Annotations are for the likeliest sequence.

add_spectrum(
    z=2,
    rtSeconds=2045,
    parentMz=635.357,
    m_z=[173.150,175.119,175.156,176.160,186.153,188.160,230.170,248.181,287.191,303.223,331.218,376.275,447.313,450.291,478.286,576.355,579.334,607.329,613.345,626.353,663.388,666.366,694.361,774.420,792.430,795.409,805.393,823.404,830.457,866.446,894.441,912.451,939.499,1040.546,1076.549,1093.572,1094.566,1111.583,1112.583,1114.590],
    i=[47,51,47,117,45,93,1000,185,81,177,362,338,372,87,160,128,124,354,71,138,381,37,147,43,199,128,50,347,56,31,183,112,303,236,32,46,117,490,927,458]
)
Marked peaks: y1 at 376.275 | y2 at 447.313 | y3 at 576.355 | y4 at 663.388 | y5 at 792.430 | y6 at 939.499 | b1 at 331.218 | b2 at 478.286 | b3 at 607.329 | b4 at 694.361 | b5 at 823.404 | b6 at 894.441 | y5-H2O at 774.420 | b5-H2O at 805.393 | a1 at 303.223 | a2 at 450.291 | a3 at 579.334 | a4 at 666.366 | a5 at 795.409 | a6 at 866.446 | precursor-H2O^2 at 626.353 | tag ion at 230.170
Possible identities:
- [+229.1629]-TFESEAK[+229.1629] (99%)
Modifications: a TMT 6/10/11-plex tag on the N-terminus and a TMT 6/10/11-plex tag on K7; Formula: C51[13C]8H94N10[15N]2O18; Monoisotopic mass: 1268.7018 Da; Matched intensity: 61%; Bond coverage: 6 of 6; Protein: Zinc finger protein indra (indra, Q8IRH5); Taxon: Drosophila melanogaster; Stretches of unproven order: none

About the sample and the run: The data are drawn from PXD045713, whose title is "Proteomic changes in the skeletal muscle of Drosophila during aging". The sample originates from Drosophila melanogaster. The enzyme used for digestion was trypsin. Which instrument and fragmentation? Orbitrap Fusion and HCD.